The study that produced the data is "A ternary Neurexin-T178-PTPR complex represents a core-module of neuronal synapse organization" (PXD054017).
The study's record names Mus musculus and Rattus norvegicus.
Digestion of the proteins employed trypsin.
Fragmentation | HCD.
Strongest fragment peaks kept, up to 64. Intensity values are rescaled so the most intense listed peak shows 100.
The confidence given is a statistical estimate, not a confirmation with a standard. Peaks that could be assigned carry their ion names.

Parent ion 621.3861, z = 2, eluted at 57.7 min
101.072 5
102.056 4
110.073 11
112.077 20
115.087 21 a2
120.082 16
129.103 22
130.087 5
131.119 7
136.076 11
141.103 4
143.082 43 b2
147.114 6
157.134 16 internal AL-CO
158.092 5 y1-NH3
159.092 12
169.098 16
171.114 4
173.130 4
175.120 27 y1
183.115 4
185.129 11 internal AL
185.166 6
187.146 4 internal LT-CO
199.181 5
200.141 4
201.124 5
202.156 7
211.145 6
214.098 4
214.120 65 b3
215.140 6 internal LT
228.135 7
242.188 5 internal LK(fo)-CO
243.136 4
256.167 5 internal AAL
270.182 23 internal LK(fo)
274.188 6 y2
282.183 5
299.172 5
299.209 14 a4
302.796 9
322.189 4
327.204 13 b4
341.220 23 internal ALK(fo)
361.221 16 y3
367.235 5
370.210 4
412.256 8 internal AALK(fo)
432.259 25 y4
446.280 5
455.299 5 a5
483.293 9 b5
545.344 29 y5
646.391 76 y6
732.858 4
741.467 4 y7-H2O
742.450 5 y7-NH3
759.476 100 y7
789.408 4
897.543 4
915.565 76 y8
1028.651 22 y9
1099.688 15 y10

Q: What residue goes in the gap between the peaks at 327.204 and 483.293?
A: A residue mass of 156.090, that of lysine (K) with formylation, matches the observed gap of 156.089.

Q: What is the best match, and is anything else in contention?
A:
- AAALK(fo)LTLASVR (prob. 0.90)

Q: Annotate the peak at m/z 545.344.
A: The peak at m/z 545.344 comes from y5, that is, the last 5 residues (LASVR), charge 1+.

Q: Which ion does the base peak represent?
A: The peak at m/z 759.476 is the ion y7, which here means the last 7 residues (LTLASVR), charge 1+.

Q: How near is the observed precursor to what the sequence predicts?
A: The m/z should be 621.3824 in theory, so the error is +5.9 ppm.

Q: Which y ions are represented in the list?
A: y1, y2, y3, y4, y5, y6, y7, y8, y9 and y10.